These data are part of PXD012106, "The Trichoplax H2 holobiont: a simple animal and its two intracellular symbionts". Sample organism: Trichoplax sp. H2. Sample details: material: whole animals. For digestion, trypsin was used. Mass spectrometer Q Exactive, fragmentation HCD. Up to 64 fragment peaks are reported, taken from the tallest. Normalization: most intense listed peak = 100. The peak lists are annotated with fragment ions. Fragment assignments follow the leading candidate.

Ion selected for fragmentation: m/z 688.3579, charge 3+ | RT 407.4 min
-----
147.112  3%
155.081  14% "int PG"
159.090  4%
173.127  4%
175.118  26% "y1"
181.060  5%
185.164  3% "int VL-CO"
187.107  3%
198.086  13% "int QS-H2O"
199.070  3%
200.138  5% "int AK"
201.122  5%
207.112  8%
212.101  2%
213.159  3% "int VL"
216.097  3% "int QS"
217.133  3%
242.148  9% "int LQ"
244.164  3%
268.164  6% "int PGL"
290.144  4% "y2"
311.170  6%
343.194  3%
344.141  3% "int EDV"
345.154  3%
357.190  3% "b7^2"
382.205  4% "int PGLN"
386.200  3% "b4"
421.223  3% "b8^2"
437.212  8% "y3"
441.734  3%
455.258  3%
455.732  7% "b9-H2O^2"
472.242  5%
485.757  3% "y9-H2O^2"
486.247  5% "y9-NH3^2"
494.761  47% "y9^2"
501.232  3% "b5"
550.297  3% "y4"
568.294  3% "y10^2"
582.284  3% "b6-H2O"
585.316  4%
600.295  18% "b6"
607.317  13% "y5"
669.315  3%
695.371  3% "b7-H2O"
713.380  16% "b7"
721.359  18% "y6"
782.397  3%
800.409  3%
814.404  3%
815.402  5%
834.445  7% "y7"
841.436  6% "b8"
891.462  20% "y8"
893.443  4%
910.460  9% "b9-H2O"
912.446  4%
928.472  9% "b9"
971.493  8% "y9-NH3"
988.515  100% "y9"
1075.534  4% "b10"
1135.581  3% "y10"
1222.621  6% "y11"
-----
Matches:
* GAKEDVLQSFPGLNGLFDR	0.99
Modified residues: none
Chemical formula: C92H143N25O29
Calculated mass: 2062.0484 Da
Precursor error: +1.7 ppm
Cleavages seen: 15 of 18
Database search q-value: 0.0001
Protein match: Uncharacterized protein (TRIADDRAFT_63110, B3RW74)
Precursor neutral mass: 2062.052 Da